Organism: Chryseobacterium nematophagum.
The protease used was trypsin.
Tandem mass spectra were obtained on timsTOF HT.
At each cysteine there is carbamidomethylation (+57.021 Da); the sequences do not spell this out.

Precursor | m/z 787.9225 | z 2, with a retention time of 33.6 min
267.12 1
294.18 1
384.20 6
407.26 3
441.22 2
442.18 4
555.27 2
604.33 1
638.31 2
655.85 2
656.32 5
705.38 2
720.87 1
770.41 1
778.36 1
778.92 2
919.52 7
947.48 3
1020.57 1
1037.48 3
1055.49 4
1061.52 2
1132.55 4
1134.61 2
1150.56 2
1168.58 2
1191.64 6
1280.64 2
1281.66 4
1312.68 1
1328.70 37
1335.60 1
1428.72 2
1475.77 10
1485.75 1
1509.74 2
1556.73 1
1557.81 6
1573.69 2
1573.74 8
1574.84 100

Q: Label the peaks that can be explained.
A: 294.18: y2 +FK, 407.26: y3 +L, 919.52: y8, 1020.57: y9 +T, 1134.61: y10 +N, 1191.64: y11 +G, 1328.70: y12 +H, 1475.77: y13 +F, 384.20: b3 +VFH, 441.22: b4 +G, 555.27: b5 +N, 656.32: b6 +T, 1055.49: b10, 1168.58: b11 +I, 1281.66: b12 +L, 1428.72: b13 +F, 655.85: y12-18(2+), 638.31: b6-18, 1037.48: b10-18, 1150.56: b11-18, 778.92: precursor-18(2+), 1574.84: precursor

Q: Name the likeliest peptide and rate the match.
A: {"VFHGNTPTNSILFK": "99%"}
Looks chimeric with: M(+15.99)FFANGNATTDAIGK, 2+, precursor 787.37. Ions: 442.18: b3, 604.33: y6, 705.38: y7, 947.48: y10, 1061.52: y11, 1132.55: y12